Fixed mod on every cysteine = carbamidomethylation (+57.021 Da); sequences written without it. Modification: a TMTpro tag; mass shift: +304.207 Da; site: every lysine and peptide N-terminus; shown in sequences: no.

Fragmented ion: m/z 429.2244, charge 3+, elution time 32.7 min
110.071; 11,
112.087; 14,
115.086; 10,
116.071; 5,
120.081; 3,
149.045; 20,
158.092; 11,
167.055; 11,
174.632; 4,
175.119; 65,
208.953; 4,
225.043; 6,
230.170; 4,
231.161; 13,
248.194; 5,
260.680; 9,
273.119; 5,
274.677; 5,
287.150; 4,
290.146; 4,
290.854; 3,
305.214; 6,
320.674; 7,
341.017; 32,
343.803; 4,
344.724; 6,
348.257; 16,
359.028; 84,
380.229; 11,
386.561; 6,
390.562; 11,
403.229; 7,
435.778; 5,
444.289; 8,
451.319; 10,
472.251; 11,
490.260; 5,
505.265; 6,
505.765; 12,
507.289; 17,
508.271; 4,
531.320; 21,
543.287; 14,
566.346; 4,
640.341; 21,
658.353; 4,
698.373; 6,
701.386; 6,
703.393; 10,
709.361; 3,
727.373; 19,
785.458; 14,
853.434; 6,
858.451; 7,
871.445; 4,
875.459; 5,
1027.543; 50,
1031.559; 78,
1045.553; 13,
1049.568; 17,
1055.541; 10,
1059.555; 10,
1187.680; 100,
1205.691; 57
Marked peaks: y(1) at 175.119, y(2) at 290.146, y(3) at 403.229, b(1)²⁺ at 231.161, b(2)²⁺ at 274.677, y(1)-NH3 at 158.092, y(2)-NH3 at 273.119, y(4)-H3PO4 at 472.251, y(5)-H3PO4 at 543.287, y(6)-H3PO4 at 640.341, y(6)-H3PO4²⁺ at 320.674, y(7)-H3PO4 at 727.373, b(2)-NH3 at 531.320, b(5)-H3PO4 at 785.458, b(7)-H3PO4²⁺ at 507.289, Imm-R-NH3 at 112.087, tag ion at 305.214
Top hit: RSPAS(ph)IDR [almost certain]
Formula: C44[13C]7H90N15[15N]2O19P
Error: +0.1 ppm
Neutral mass: 1284.651 Da
Order not fixed by the main ion series: P3-S5

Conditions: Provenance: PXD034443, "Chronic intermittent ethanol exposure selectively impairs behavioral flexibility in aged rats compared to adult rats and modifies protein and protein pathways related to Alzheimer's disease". Sample organism: Rattus norvegicus. Digested with trypsin. Measurements were performed with Q Exactive HF as the instrument.